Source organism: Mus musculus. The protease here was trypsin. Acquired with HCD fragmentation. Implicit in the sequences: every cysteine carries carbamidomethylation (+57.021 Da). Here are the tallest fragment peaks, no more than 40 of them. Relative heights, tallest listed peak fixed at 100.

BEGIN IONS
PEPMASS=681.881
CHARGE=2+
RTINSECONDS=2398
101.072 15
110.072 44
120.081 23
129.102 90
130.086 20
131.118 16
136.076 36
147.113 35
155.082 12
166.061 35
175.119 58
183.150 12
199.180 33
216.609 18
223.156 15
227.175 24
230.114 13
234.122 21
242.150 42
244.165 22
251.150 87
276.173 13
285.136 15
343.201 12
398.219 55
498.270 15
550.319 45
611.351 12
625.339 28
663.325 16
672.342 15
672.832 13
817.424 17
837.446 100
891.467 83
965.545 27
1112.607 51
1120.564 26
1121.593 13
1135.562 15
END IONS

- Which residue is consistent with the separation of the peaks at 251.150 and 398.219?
  With a residue mass of 147.068, phenylalanine (F) matches the gap of 147.069.

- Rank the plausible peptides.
  IHFKPELPPER (prob. 0.99)

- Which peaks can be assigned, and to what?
  imm. H 110.072, imm. F 120.081, y1 175.119, a2 223.156, b2 251.150, int. FK 276.173, int. HF 285.136, b3 398.219, y4 498.270, y5 611.351, y10²⁺ 625.339, y7 837.446, y8 965.545, y9 1112.607

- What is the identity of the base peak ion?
  The peak at m/z 837.446 is the ion y7, which here means the last 7 residues (PELPPER), charge 1+.